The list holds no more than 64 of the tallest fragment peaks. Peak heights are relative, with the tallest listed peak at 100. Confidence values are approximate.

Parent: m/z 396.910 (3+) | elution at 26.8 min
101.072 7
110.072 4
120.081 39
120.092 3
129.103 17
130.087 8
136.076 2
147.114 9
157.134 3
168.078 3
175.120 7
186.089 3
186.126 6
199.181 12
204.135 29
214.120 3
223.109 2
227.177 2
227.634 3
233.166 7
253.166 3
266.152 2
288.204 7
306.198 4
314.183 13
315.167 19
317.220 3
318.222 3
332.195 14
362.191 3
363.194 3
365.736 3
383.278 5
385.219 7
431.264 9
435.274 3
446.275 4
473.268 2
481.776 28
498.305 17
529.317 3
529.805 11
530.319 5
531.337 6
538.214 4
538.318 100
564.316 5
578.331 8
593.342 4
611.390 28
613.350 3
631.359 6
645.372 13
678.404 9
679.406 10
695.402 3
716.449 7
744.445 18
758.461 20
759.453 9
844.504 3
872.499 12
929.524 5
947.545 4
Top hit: IIRLDFVQGK, 0.99
Modifications: none; Elemental formula: C55H93N15O14; Theoretical neutral mass: 1187.7026 Da; Matched intensity: 68%; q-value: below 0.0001; Protein match: ATPase, histidine kinase-, DNA gyrase B-, and HSP90-like domain protein (DVU_1747, Q72B89); Position in protein: 896-905; Precursor neutral mass: 1187.708 Da
What each peak is:
101.072 7 Imm-Q
110.072 4 ?
120.081 39 Imm-F
120.092 3 ?
129.103 17 y1-H2O+
130.087 8 y1-NH3+
136.076 2 ?
147.114 9 y1+
157.134 3 ?
168.078 3 ?
175.120 7 ?
186.089 3 QG internal
186.126 6 y2-H2O+
199.181 12 a2+
204.135 29 y2+
214.120 3 ?
223.109 2 ?
227.177 2 b2+
227.634 3 ?
233.166 7 ?
253.166 3 ?
266.152 2 ?
288.204 7 ?
306.198 4 b5++
314.183 13 y3-H2O+
315.167 19 y3-NH3+
317.220 3 ?
318.222 3 ?
332.195 14 y3+
362.191 3 ?
363.194 3 ?
365.736 3 ?
383.278 5 b3+
385.219 7 RLD internal
431.264 9 y4+
435.274 3 ?
446.275 4 ?
473.268 2 y8-NH3++
481.776 28 y8++
498.305 17 IRLD internal
529.317 3 y9-H2O++
529.805 11 y9-NH3++
530.319 5 ?
531.337 6 ?
538.214 4 ?
538.318 100 y9++
564.316 5 ?
578.331 8 y5+
593.342 4 ?
611.390 28 b5+
613.350 3 ?
631.359 6 ?
645.372 13 ?
678.404 9 ?
679.406 10 ?
695.402 3 ?
716.449 7 ?
744.445 18 ?
758.461 20 b6+
759.453 9 ?
844.504 3 ?
872.499 12 ?
929.524 5 ?
947.545 4 ?

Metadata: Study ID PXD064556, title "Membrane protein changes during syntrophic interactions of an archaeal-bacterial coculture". Species in the dataset: Nitratidesulfovibrio vulgaris str. Hildenborough and Methanococcus maripaludis S2. Proteolysis was carried out with trypsin. Measured on Orbitrap Exploris 480 (HCD).